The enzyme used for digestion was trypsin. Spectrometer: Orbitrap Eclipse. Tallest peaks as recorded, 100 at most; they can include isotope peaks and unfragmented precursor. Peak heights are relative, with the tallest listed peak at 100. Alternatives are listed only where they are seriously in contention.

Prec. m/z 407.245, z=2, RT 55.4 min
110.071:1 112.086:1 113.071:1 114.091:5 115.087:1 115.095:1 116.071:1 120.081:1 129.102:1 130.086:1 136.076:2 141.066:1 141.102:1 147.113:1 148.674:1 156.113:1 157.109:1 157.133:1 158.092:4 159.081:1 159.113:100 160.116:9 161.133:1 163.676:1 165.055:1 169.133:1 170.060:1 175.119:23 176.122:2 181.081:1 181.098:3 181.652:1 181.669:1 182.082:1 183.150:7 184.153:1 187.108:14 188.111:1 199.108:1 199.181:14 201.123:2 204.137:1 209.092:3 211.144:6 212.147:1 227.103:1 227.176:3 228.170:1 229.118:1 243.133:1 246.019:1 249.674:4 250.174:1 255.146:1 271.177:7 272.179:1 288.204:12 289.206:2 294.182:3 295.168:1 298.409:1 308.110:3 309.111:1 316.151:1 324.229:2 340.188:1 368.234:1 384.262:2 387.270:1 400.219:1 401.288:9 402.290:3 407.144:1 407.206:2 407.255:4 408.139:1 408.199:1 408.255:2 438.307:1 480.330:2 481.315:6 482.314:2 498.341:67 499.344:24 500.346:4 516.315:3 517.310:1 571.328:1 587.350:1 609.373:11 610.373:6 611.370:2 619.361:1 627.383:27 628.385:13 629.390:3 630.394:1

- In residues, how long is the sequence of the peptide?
  Residues: 7.

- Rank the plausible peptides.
  SVEPLLR
Conf.: almost certain, 99%

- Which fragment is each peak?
  imm(R-17) 112.086, y1-18 157.109, y1-17 158.092, a2 159.113, a2 isotope 160.116, y1 175.119, y1 isotope 176.122, int PL-28 183.150, int PL-28 isotope 184.153, b2 187.108, b2 isotope 188.111, int EP-28 199.108, int LL-28 199.181, int VE-28 201.123, int EP-18 209.092, int PL 211.144, int PL isotope 212.147, int EP 227.103, int LL 227.176, int VE 229.118, y4^2+ 249.674, y4^2+ isotope 250.174, y2-17 271.177, y2-17 isotope 272.179, y2 288.204, y2 isotope 289.206, b3 316.151, int PLL 324.229, int EPL 340.188, y3-17 384.262, y3 401.288, y3 isotope 402.290, y4-18 480.330, y4-17 481.315, y4-17 isotope 482.314, y4 498.341, y4 isotope 499.344, y4 2nd isotope 500.346, y5-18 609.373, y5-18 isotope 610.373, y5 627.383, y5 isotope 628.385, y5 2nd isotope 629.390, y5 3rd isotope 630.394

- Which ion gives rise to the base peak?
  Peak at m/z 159.113, assigned a2: the first 2 residues (SV), charge 1+, minus CO.

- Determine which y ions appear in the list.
  y1, y2, y3, y4 and y5.

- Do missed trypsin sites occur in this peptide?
  No missed sites.